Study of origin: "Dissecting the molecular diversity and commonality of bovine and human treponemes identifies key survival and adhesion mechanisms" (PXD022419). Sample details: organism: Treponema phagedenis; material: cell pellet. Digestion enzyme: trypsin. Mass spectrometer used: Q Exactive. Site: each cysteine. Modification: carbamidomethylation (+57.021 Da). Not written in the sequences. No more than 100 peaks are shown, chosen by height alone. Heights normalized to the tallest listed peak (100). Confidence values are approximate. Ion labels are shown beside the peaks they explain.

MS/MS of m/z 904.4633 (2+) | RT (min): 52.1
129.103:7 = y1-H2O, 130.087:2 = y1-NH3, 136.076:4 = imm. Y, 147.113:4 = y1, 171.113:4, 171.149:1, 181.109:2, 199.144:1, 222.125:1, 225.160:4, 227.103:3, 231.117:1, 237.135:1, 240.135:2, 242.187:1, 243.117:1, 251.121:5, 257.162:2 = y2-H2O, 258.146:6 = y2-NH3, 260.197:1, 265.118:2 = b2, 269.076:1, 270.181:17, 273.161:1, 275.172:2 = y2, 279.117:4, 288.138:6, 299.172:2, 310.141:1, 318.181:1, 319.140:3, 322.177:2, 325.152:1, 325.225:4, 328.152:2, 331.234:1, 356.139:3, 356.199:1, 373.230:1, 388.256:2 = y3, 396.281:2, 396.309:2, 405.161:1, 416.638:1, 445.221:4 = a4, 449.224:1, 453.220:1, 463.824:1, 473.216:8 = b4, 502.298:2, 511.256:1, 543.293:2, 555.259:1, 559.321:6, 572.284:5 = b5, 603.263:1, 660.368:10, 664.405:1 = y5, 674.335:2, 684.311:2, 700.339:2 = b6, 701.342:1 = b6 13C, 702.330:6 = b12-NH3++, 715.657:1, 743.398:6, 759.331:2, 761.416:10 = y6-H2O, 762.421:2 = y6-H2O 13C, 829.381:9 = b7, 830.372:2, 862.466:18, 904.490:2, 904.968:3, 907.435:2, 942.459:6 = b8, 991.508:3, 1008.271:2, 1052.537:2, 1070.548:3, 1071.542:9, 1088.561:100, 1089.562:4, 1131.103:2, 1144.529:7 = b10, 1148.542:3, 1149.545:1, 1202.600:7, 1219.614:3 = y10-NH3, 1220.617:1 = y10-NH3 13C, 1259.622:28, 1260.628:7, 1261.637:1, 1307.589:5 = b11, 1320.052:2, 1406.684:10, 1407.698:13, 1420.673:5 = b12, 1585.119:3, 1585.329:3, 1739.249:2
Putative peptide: TYAHVQELSDYLIQK
Probability correct: 99%
Precursor mass error: -1.8 ppm; Matched intensity: 23%; Bonds covered: 11 of 14
Likely co-fragmented peptide: IGVMFGNPETTTGGNALK (2+), giving b2 at 171.113 | y2 at 260.197 | b3 at 270.181 | y3 at 331.234 | y5 at 502.298 | y6 at 559.321 | y7 at 660.368 | y9 at 862.466 | y10 at 991.508 | y11 at 1088.561 | y12 at 1202.600 | y13 at 1259.622 | y14 at 1406.684